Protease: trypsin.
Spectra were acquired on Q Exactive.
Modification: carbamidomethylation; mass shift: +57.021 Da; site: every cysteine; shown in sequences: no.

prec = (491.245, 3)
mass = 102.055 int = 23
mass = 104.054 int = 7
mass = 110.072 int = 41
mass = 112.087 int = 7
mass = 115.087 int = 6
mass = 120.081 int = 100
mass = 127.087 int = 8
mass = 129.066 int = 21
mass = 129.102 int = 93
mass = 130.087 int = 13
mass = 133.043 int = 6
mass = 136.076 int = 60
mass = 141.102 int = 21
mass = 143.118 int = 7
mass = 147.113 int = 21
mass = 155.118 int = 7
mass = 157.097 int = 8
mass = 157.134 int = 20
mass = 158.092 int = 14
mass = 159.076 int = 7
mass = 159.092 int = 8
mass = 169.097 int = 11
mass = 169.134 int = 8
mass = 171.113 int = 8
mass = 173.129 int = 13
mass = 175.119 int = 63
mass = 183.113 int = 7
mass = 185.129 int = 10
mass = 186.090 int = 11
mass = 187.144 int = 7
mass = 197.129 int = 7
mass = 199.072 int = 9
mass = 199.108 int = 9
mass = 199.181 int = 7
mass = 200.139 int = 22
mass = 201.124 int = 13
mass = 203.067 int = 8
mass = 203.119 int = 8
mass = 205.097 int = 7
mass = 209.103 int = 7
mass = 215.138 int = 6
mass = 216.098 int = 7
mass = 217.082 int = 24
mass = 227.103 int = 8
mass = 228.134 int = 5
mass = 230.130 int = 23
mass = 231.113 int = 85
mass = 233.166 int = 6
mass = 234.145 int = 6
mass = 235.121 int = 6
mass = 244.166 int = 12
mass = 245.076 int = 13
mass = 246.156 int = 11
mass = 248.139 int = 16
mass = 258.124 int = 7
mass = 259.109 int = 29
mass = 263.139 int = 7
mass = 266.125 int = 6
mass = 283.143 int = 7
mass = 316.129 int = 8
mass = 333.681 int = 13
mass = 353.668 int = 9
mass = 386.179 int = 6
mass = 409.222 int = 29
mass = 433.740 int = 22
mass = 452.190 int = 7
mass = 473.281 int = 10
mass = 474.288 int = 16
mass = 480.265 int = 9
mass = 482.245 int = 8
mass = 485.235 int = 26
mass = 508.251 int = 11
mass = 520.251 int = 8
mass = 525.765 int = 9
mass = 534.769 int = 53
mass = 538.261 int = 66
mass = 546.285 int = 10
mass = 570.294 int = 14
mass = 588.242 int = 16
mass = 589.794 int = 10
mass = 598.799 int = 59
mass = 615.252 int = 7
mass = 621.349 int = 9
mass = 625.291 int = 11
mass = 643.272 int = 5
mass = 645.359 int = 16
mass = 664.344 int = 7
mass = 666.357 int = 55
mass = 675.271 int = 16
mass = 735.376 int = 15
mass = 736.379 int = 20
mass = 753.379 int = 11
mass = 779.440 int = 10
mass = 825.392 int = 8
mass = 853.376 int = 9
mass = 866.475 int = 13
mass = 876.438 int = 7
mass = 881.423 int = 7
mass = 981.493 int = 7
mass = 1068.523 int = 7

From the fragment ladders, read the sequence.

Charge 3+ and m/z 491.245 put the neutral mass of the precursor at 1470.713 Da.

The y ladder begins at 19.018 (water plus a proton) and is read from the C-terminus:
y1 175.119: +156.101 = R
y2 246.156: +71.037 = A
y3 409.222: +163.066 = Y
y4 538.261: +129.039 = E
y5 666.357: +128.096 = K
y6 779.440: +113.083 = L/I
y7 866.475: +87.035 = S
y8 981.493: +115.018 = D
y9 1068.523: +87.030 = S
From the final y ion to the whole peptide (MH+): 403.20 = residues left unassigned

So far the sequence reads [403.20 Da]SDSLKEYAR, with masses in place of the unread parts. Mass does not tell L from I, so L stands for either.

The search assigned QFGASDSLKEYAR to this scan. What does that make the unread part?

The gap of 403.20 is QFGA, calculated 403.186.
The whole peptide comes to 1470.710 Da, against 1470.713 measured.

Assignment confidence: firm, 99%
Fragment matches: imm E at 102.055 | imm R-NH3 at 112.087 | imm F at 120.081 | int GA at 129.066 | imm Y at 136.076 | y1-NH3 at 158.092 | int AS at 159.076 | int SL-CO at 173.129 | y1 at 175.119 | int SL-H2O at 183.113 | int SL at 201.124 | int SD at 203.067 | int FG at 205.097 | int GAS at 216.098 | y2 at 246.156 | a2 at 248.139 | b2-H2O at 258.124 | b2-NH3 at 259.109 | b3-NH3 at 316.129 | y5++ at 333.681 | b4-H2O at 386.179 | y3 at 409.222 | y7++ at 433.740 | y8-H2O++ at 482.245 | y4-H2O at 520.251 | y9-H2O++ at 525.765 | y9++ at 534.769 | y4 at 538.261 | b6-H2O at 588.242 | y11-H2O++ at 589.794 | y11++ at 598.799 | y5 at 666.357 | b7-H2O at 675.271 | y6 at 779.440 | y7 at 866.475 | y8 at 981.493 | y9 at 1068.523